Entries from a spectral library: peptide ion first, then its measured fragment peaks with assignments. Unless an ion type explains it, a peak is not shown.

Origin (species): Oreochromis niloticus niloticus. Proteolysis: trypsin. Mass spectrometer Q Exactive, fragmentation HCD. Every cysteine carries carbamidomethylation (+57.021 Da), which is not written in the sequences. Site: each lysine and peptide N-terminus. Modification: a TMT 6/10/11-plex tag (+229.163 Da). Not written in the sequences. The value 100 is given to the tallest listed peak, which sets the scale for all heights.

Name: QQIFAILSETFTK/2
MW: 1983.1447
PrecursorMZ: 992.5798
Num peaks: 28
120.081 12 Imm-F
230.170 100 tag ion
330.233 21 a1
358.228 58 b1
376.275 39 y1
458.292 14 a2
477.323 28 y2
486.287 74 b2
571.376 17 a3
599.371 45 b3
624.391 16 y3
718.444 6 a4
725.439 20 y4
746.439 34 b4
817.476 47 b5
854.480 8 y5
930.560 32 b6
941.513 24 y6
984.070 12 prec-17^2+
1043.644 14 b7
1054.596 28 y7
1130.677 5 b8
1167.682 12 y8
1238.716 13 y9
1385.787 15 y10
1498.872 5 y11
1499.873 6 y11 isotope
1626.924 5 y12
Confidence: almost certain, 99%

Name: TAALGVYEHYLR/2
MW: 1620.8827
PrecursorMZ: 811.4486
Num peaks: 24
110.072 94 Imm-H
136.076 30 Imm-Y
175.119 47 y1
230.171 100 tag ion
301.130 9 int(HY)
303.224 18 a1
331.218 34 b1
374.260 10 a2
402.256 29 b2
473.293 43 b3
586.320 21 b9^2+
586.377 16 b4
588.327 34 y4
643.399 22 b5
667.850 7 b10^2+
668.354 8 b10^2+ isotope
742.468 24 b6
802.450 7 prec-18^2+
802.942 17 prec-17^2+
1034.573 29 b8
1036.519 19 y8
1149.607 14 y9
1220.640 11 y10
1291.686 20 y11
Confidence: almost certain, 99%